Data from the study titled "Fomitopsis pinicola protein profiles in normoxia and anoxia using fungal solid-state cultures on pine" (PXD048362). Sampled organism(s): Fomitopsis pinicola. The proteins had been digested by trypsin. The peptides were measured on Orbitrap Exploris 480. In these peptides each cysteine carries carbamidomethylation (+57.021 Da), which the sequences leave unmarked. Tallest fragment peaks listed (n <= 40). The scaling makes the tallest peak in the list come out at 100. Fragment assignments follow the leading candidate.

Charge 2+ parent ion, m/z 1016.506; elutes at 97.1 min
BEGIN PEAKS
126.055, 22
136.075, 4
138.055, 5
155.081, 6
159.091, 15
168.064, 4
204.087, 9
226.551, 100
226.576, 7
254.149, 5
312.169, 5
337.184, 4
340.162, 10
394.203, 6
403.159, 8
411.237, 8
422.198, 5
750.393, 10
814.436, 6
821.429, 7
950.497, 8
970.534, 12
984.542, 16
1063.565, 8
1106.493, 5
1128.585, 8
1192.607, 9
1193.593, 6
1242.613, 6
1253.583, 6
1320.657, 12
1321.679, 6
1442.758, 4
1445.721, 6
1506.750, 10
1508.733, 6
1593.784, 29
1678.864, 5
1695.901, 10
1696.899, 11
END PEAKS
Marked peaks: y_6 750.39 | y_7 821.43 | y_9 1063.57 | y_10 1192.61 | y_11 1320.66 | y_12 1506.75 | y_13 1593.78 | b_2 155.08 | b_4 340.16 | b_5-NH3 422.20 | a_4 312.17 | Imm-W 159.09
Sequences that fit: {"GPNAVSWQEIEAPLFSMR": "99%"}
PTMs: none; Calculated mass: 2030.9884 Da; Backbone bonds with an ion: 9 of 17; From protein: Importin N-terminal domain-containing protein (FOMPIDRAFT_1141460, S8G104); Measured neutral mass: 2030.997 Da; Order not fixed by the main ion series: G1-P2, N3-A4, I10-E11, P13-R18